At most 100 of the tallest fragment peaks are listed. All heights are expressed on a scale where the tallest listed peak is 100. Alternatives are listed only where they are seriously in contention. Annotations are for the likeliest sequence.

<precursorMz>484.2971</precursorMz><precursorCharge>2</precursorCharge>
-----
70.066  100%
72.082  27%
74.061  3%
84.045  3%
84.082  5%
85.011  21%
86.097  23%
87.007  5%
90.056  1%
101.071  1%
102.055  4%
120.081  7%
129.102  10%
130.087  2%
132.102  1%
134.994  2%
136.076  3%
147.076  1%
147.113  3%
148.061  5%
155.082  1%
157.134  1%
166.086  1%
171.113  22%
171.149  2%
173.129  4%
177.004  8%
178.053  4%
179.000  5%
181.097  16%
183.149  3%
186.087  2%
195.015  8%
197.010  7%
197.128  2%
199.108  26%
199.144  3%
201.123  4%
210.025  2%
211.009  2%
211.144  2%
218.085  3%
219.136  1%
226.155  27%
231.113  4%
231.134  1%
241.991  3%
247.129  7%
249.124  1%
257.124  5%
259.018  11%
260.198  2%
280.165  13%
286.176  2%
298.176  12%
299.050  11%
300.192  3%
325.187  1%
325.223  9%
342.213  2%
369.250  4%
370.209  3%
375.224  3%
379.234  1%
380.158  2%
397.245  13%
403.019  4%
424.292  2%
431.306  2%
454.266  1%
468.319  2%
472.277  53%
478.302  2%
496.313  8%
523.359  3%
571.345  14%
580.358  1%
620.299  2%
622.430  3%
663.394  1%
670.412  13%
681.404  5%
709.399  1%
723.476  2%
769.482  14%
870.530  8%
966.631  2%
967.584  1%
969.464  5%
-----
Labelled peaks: 148.061 y1, 247.129 y2, 375.224 y3, 472.277 y4, 571.345 y5, 286.176 y5 2+, 670.412 y6, 769.482 y7, 870.530 y8, 199.108 b2, 298.176 b3, 397.245 b4, 496.313 b5, 454.266 y4-H2O, 181.097 b2-H2O, 280.165 b3-H2O, 379.234 b4-H2O, 478.302 b5-H2O, 171.113 a2, 369.250 a4, 468.319 a5, 967.584 precursor, 171.149 VV-CO internal, 173.129 TV-CO internal, 197.128 VP internal, 199.144 VV internal, 201.123 TV internal, 226.155 PK internal, 300.192 TVV internal, 325.223 VPK internal, 424.292 VVPK internal, 70.066 imm P, 72.082 imm V, 74.061 imm T, 84.045 imm E-H2O, 84.082 imm K-NH3, 102.055 imm E
Possible identities:
#1 PTVVVPKVE | 0.99
Calculated mass: 966.5750 Da
Mass error: +4.8 ppm
Intensity explained: 67%
Cleavages seen: 8 of 8
Species: Tenebrio molitor

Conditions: The material is from Tenebrio molitor. Peptidomic survey of neuropeptides, neuropeptide-like peptides and protein hormones in the central nervous system of the mealworm beetle, combining transcriptome-based precursor prediction with mass spectrometry. This deposited run is a nanoLC-MS/MS analysis of a nervous tissue extract for peptide identification, without experimental groups. Which protease was used? None; the peptides were measured undigested. Source instrument: Q Exactive.